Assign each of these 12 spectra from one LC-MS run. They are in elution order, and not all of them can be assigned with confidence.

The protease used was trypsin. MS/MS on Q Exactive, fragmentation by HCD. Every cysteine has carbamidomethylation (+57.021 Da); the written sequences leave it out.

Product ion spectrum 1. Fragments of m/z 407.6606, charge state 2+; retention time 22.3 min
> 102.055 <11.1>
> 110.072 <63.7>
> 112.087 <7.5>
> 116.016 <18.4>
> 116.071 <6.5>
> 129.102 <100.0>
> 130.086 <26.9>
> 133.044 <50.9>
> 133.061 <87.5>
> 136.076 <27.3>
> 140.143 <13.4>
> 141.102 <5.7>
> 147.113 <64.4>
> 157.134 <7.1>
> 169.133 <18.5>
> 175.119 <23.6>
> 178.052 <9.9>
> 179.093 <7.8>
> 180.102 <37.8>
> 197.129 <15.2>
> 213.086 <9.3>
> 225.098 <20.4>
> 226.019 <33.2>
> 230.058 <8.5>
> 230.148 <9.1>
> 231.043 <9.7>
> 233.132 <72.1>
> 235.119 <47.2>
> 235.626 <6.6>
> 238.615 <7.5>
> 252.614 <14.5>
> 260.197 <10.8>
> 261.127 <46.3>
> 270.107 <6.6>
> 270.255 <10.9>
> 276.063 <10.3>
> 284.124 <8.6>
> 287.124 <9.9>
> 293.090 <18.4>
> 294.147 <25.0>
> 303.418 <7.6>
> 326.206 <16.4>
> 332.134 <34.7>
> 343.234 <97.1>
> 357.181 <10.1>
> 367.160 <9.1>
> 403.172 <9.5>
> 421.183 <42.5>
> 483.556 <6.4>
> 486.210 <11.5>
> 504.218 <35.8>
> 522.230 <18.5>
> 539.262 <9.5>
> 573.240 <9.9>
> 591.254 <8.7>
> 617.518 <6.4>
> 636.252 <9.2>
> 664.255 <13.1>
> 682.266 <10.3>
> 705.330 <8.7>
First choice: HPDATCN
Reliability: 90%
Calculated monoisotopic mass: 813.3076 Da; Share of listed intensity explained: 34%; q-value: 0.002; Precursor neutral mass: 813.307 Da
Peak assignments: 110.072 [imm(H)], 133.044 [imm(C(cam))], 133.061 [y1], 235.119 [b2], 252.614 [b5-H2O²⁺], 276.063 [y2-NH3], 284.124 [PDA internal], 293.090 [y2], 332.134 [b3-H2O], 403.172 [b4-H2O], 421.183 [b4], 504.218 [b5-H2O], 522.230 [b5], 664.255 [b6-H2O], 682.266 [b6]

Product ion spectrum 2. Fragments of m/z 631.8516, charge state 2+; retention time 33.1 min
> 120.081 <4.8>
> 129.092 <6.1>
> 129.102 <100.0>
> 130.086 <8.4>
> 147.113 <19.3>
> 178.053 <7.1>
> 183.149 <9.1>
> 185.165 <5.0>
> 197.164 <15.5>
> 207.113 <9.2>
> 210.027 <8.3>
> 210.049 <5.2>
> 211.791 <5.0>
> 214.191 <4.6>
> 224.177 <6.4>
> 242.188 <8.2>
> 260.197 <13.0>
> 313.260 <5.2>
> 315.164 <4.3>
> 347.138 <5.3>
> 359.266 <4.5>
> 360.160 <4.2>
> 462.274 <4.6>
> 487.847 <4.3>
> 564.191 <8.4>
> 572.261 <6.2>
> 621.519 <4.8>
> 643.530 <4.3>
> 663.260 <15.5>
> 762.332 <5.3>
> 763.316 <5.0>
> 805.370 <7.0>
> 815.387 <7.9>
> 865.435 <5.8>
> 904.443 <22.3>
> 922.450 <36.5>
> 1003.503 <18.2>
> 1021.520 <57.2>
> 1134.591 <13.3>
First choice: KIVGCSCVVIK
Reliability: 99%
Calculated monoisotopic mass: 1261.6887 Da; Share of listed intensity explained: 66%; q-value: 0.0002; Precursor neutral mass: 1261.689 Da
Peak assignments: 129.102 [y1-H2O], 130.086 [y1-NH3], 147.113 [y1], 214.191 [a2], 224.177 [b2-H2O], 242.188 [b2], 260.197 [y2], 313.260 [a3], 347.138 [SCV internal], 359.266 [y3], 805.370 [b7], 865.435 [y7], 904.443 [b8], 922.450 [y8], 1003.503 [b9], 1021.520 [y9]

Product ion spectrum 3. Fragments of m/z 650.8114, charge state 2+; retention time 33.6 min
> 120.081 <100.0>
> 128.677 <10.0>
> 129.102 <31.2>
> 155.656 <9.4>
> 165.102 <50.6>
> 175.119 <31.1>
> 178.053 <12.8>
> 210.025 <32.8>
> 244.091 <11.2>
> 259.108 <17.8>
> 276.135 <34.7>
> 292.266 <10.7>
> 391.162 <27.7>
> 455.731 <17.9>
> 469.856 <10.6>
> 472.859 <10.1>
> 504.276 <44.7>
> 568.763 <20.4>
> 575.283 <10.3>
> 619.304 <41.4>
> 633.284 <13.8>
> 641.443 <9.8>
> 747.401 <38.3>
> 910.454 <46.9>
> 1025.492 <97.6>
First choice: FQDYKDSLER
Reliability: 99%
Calculated monoisotopic mass: 1299.6095 Da; Share of listed intensity explained: 71%; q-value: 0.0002; Precursor neutral mass: 1299.608 Da
Peak assignments: 120.081 [imm(F)], 175.119 [y1], 244.091 [QD internal], 259.108 [b2-NH3], 276.135 [b2], 391.162 [b3], 455.731 [y7²⁺], 504.276 [y4], 568.763 [y9-NH3²⁺], 619.304 [y5], 747.401 [y6], 910.454 [y7], 1025.492 [y8]

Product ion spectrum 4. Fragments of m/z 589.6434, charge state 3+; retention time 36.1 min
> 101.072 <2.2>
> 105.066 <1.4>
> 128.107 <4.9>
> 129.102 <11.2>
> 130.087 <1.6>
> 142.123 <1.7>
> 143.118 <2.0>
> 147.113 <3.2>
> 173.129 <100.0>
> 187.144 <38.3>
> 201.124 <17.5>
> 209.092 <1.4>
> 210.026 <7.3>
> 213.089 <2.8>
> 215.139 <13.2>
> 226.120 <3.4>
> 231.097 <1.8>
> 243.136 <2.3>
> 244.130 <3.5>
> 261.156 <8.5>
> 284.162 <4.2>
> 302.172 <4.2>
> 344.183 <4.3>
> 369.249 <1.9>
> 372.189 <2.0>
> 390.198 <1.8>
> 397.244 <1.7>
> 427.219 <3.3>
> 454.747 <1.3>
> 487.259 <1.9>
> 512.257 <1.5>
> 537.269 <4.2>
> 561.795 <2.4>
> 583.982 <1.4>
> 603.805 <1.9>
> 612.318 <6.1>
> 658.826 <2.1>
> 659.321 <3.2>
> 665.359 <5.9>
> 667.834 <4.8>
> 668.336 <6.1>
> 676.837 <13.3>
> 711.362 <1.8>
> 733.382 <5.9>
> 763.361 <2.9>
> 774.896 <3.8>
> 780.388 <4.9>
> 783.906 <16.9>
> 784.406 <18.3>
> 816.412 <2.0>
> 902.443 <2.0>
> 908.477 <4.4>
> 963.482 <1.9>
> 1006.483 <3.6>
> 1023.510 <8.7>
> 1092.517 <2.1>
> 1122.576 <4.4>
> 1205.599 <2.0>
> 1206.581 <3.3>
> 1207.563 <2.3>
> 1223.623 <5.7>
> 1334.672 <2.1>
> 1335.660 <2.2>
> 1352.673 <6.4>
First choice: SITIETVDKDKFENK
Reliability: 99%
Calculated monoisotopic mass: 1765.9098 Da; Share of listed intensity explained: 87%; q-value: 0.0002; Precursor neutral mass: 1765.908 Da
Peak assignments: 129.102 [y1-H2O], 130.087 [y1-NH3], 147.113 [y1], 173.129 [a2], 187.144 [IT-CO internal], 201.124 [b2], 213.089 [ET-H2O internal], 215.139 [IT internal], 231.097 [ET internal], 243.136 [IE internal], 244.130 [y2-NH3], 261.156 [y2], 284.162 [b3-H2O], 302.172 [b3], 344.183 [TIE internal], 372.189 [y3-H2O], 390.198 [y3], 397.244 [b4-H2O], 454.747 [y7²⁺], 512.257 [y8²⁺], 537.269 [y4], 561.795 [y9²⁺], 603.805 [y10-NH3²⁺], 612.318 [y10²⁺], 665.359 [y5], 667.834 [y11-H2O²⁺], 668.336 [y11-H2O²⁺+i], 676.837 [y11²⁺], 733.382 [y12²⁺], 763.361 [y6-NH3], 774.896 [y13-H2O²⁺], 780.388 [y6], 783.906 [y13²⁺], 784.406 [y13²⁺+i], 908.477 [y7], 1006.483 [y8-NH3], 1023.510 [y8], 1122.576 [y9], 1223.623 [y10], 1334.672 [y11-H2O], 1335.660 [y11-NH3], 1352.673 [y11]

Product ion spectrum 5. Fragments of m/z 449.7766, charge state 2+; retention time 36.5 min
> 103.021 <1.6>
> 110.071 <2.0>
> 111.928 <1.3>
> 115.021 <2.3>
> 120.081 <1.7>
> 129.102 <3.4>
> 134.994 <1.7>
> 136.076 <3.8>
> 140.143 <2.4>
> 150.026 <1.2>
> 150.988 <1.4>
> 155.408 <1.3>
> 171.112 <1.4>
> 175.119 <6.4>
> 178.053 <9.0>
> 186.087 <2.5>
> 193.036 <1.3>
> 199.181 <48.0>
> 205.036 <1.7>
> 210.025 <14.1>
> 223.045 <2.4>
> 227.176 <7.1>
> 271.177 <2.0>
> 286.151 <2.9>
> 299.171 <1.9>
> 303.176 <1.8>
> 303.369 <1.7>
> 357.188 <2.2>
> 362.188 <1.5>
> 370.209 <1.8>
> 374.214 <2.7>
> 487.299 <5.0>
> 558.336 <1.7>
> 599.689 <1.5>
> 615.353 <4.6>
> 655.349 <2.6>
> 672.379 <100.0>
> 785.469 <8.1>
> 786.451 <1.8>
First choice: LIGGALAQR
Reliability: 99%
Calculated monoisotopic mass: 897.5396 Da; Share of listed intensity explained: 76%; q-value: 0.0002; Precursor neutral mass: 897.539 Da
Peak assignments: 171.112 [IG internal], 175.119 [y1], 186.087 [GGA internal], 199.181 [a2], 227.176 [b2], 286.151 [y2-NH3], 299.171 [IGGA internal], 303.176 [y2], 357.188 [y3-NH3], 374.214 [y3], 487.299 [y4], 558.336 [y5], 615.353 [y6], 655.349 [y7-NH3], 672.379 [y7], 785.469 [y8]

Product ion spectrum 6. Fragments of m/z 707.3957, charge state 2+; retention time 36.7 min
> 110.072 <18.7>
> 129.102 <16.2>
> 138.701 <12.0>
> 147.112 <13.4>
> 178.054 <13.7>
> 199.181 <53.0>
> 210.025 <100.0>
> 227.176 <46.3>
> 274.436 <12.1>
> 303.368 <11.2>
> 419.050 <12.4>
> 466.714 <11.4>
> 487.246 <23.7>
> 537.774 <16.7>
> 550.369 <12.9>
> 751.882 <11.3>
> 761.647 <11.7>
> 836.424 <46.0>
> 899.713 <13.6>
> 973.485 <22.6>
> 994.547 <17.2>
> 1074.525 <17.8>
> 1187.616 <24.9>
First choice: LILTHFQQQASK
Reliability: 90%
Calculated monoisotopic mass: 1412.7776 Da; Share of listed intensity explained: 56%; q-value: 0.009; Precursor neutral mass: 1412.777 Da
Peak assignments: 110.072 [imm(H)], 129.102 [y1-H2O], 147.112 [y1], 199.181 [a2], 227.176 [b2], 487.246 [y8²⁺], 537.774 [y9²⁺], 836.424 [y7], 973.485 [y8], 1074.525 [y9], 1187.616 [y10]

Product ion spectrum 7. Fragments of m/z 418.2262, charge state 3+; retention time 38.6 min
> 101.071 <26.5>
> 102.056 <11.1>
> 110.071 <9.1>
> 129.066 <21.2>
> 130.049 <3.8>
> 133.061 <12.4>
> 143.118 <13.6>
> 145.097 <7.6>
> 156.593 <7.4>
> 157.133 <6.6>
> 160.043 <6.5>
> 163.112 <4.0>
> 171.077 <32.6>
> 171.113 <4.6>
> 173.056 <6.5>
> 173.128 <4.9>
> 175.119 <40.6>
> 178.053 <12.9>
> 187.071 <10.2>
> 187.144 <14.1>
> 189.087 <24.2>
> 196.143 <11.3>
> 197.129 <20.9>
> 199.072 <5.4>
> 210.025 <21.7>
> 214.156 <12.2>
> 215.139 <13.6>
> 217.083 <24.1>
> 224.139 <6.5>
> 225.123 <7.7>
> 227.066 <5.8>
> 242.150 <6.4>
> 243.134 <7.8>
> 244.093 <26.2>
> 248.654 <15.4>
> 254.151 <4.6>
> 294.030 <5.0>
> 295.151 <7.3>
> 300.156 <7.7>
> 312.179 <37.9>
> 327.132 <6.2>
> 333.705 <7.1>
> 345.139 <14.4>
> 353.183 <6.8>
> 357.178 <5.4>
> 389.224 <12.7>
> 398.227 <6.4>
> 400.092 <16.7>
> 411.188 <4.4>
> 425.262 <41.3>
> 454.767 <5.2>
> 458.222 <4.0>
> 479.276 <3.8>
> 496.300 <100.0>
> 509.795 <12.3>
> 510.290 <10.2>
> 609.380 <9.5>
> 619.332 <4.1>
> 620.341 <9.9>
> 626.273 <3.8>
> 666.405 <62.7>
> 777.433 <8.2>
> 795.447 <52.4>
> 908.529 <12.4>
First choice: TDQLEGIALHR
Reliability: 99%
Calculated monoisotopic mass: 1251.6571 Da; Share of listed intensity explained: 74%; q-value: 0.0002; Precursor neutral mass: 1251.657 Da
Peak assignments: 101.071 [imm(Q)], 102.056 [imm(E)], 110.071 [imm(H)], 143.118 [GI-CO internal], 156.593 [y2²⁺], 171.113 [GI internal], 175.119 [y1], 187.071 [EG internal], 189.087 [a2], 199.072 [b2-H2O], 214.156 [QL-CO internal], 215.139 [LE-CO internal], 217.083 [b2], 225.123 [LE-H2O internal], 242.150 [QL internal], 243.134 [LE internal], 244.093 [DQ internal], 248.654 [y4²⁺], 295.151 [y2-NH3], 300.156 [LEG internal], 312.179 [y2], 327.132 [b3-H2O], 333.705 [y6²⁺], 345.139 [b3], 357.178 [DQL internal], 389.224 [y7-H2O²⁺], 398.227 [y7²⁺], 425.262 [y3], 454.767 [y8²⁺], 458.222 [b4], 479.276 [y4-NH3], 496.300 [y4], 509.795 [y9-H2O²⁺], 510.290 [y9-NH3²⁺], 609.380 [y5], 626.273 [b6-H2O], 666.405 [y6], 777.433 [y7-H2O], 795.447 [y7], 908.529 [y8]

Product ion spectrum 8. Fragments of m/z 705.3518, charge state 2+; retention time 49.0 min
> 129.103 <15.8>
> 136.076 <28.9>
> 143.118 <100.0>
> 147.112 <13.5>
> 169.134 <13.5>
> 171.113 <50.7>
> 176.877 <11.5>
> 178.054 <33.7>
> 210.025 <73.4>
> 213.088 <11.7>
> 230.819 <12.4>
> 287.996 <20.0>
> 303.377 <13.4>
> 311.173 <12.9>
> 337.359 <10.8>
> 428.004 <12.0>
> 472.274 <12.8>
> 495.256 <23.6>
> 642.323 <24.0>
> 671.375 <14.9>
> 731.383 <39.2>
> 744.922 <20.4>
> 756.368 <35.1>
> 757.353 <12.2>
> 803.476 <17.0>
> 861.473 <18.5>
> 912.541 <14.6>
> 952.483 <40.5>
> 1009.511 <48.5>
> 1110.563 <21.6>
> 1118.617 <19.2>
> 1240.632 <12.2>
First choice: GIETGPVNFNFSK
Reliability: 90%
Calculated monoisotopic mass: 1408.6987 Da; Share of listed intensity explained: 48%; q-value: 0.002; Precursor neutral mass: 1408.689 Da
Peak assignments: 129.103 [y1-H2O], 143.118 [a2], 147.112 [y1], 171.113 [b2], 311.173 [PVN internal], 495.256 [y4], 642.323 [y5], 756.368 [y6], 952.483 [y8], 1009.511 [y9], 1110.563 [y10]

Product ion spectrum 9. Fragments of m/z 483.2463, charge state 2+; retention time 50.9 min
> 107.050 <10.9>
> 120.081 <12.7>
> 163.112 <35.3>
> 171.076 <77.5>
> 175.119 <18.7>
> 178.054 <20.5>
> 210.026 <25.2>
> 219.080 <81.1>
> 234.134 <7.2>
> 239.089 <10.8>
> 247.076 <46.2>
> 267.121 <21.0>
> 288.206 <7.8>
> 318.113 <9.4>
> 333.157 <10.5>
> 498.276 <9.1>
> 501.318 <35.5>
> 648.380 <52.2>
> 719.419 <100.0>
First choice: DMAFNVLR
Reliability: 99%
Calculated monoisotopic mass: 964.4800 Da; Share of listed intensity explained: 63%; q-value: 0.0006; Precursor neutral mass: 964.478 Da
Peak assignments: 120.081 [imm(F)], 175.119 [y1], 219.080 [a2], 247.076 [b2], 288.206 [y2], 318.113 [b3], 333.157 [AFN internal], 501.318 [y4], 648.380 [y5], 719.419 [y6]

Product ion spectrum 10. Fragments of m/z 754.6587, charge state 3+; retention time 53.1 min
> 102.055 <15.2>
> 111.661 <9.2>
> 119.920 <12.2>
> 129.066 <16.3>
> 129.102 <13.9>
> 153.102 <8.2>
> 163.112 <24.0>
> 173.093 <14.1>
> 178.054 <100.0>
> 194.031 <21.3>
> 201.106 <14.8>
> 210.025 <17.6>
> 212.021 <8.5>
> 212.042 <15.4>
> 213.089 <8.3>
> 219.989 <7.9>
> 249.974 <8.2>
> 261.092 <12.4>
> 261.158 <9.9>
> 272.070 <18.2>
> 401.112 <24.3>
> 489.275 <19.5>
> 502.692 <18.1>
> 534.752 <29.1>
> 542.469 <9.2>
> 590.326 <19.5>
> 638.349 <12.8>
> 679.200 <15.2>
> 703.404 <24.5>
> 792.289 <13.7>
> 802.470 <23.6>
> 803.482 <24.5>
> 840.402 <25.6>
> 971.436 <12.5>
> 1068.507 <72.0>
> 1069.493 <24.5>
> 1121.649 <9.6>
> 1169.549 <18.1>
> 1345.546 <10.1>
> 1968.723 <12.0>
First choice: ECEMEIETATPMSDYLTNK
Reliability: 90%
Calculated monoisotopic mass: 2260.9538 Da; Share of listed intensity explained: 38%; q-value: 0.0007; Precursor neutral mass: 2260.954 Da
Peak assignments: 102.055 [a1], 129.102 [y1-H2O], 173.093 [y3-NH3²⁺], 261.158 [y2], 272.070 [b2-H2O], 401.112 [b3-H2O], 534.752 [y9²⁺], 638.349 [y5], 679.200 [b5], 792.289 [b6], 840.402 [y7], 971.436 [y8], 1068.507 [y9], 1169.549 [y10]

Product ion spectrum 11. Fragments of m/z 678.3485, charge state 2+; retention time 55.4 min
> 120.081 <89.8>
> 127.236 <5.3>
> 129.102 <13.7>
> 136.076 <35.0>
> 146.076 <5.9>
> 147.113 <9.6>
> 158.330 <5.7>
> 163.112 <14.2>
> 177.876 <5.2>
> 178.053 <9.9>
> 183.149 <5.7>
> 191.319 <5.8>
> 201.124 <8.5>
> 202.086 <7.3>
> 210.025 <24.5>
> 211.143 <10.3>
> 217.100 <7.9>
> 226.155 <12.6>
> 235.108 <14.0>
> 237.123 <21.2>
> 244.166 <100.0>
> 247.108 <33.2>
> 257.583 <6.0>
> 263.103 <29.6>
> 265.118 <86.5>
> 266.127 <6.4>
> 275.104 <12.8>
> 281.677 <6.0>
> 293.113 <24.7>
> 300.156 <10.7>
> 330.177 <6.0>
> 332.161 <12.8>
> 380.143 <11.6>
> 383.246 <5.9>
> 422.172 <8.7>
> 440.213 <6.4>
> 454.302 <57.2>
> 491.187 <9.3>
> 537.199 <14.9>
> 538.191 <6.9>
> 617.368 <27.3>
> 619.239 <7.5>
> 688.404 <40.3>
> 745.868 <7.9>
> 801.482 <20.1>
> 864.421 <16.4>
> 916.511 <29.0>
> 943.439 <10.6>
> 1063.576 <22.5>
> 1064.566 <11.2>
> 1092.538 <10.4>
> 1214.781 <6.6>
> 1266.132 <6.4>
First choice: EYFDIAYPLPK
Reliability: 99%
Calculated monoisotopic mass: 1354.6809 Da; Share of listed intensity explained: 70%; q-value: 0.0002; Precursor neutral mass: 1354.682 Da
Peak assignments: 120.081 [imm(F)], 129.102 [y1-H2O], 136.076 [imm(Y)], 147.113 [y1], 183.149 [PL-CO internal], 211.143 [PL internal], 226.155 [y2-H2O], 235.108 [AY internal], 244.166 [y2], 263.103 [FD internal], 265.118 [a2], 275.104 [b2-H2O], 293.113 [b2], 300.156 [DIA internal], 332.161 [AYP internal], 422.172 [b3-H2O], 454.302 [y4], 537.199 [b4-H2O], 617.368 [y5], 688.404 [y6], 801.482 [y7], 916.511 [y8], 1063.576 [y9]

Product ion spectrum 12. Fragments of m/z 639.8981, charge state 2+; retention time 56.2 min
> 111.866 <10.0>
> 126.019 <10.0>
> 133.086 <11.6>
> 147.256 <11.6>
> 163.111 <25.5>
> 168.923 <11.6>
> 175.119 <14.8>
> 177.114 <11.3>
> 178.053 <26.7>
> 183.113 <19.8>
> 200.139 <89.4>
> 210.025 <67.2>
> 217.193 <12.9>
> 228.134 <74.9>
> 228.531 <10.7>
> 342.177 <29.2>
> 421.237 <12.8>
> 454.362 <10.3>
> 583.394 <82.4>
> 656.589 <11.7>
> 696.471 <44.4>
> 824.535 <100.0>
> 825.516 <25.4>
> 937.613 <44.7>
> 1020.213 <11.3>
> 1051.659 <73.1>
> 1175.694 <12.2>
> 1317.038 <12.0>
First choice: NLNIQLPVIVR
Reliability: 80%
Alternatives: NLNIQIPVIVR - 20%
Mass alone cannot separate the I and L versions.
Precursor neutral mass: 1277.782 Da
Peak assignments (top candidate): 175.119 [y1], 200.139 [a2], 228.134 [b2], 342.177 [b3], 583.394 [y5], 696.471 [y6], 824.535 [y7], 937.613 [y8], 1051.659 [y9]